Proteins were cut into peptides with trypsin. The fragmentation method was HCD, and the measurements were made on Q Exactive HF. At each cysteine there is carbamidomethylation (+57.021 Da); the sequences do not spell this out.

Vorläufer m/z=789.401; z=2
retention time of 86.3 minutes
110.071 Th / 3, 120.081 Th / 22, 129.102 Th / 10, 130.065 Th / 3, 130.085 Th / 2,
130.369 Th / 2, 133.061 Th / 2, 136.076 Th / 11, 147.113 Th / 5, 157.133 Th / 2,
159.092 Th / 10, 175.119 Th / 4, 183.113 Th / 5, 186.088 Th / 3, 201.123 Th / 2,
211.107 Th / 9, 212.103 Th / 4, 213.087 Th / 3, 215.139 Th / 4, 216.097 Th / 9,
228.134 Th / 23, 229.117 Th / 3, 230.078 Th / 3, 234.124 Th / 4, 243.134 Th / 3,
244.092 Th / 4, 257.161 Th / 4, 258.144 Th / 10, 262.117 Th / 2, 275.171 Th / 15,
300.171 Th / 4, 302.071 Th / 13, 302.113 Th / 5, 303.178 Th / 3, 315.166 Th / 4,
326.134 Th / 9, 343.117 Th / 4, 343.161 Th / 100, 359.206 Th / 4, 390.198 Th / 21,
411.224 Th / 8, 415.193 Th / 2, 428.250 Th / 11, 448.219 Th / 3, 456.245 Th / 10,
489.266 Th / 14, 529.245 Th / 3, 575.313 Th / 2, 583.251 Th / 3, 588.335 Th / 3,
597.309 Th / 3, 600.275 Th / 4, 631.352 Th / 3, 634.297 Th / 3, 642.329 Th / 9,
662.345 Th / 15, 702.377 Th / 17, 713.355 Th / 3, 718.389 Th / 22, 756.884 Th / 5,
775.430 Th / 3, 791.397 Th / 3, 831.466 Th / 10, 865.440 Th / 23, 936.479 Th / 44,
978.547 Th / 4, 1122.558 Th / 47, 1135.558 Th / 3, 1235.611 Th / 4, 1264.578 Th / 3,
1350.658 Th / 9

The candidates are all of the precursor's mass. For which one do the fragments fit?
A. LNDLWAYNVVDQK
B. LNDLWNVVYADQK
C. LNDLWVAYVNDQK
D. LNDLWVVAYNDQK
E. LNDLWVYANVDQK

(A)

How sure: 99%
Fragment matches:
* 343.161 = b3+
* 1122.558 = y9+
* 936.479 = y8+
* 228.134 = b2+
* 865.440 = y7+
* 390.198 = y3+
* 702.377 = y6+
* 275.171 = y2+
* 489.266 = y4+
* 136.076 = imm. Y
* 428.250 = a4+
* 129.102 = y1-H2O+
* 456.245 = b4+
* 159.092 = imm. W
* 258.144 = y2-NH3+
* 326.134 = b3-NH3+
* 642.329 = b5+
* 211.107 = b2-NH3+
* 1350.658 = y11+
* 216.097 = int. DQ-CO
* 147.113 = y1+
* 315.166 = a3+
* 244.092 = int. DQ
* 300.171 = int. LW
* 257.161 = y2-H2O+
* 230.078 = int. ND
* 448.219 = int. AYNV
* 588.335 = y5+
* 229.117 = int. DL
* 713.355 = b6+
* 201.123 = int. DL-CO
* 130.085 = y1-NH3+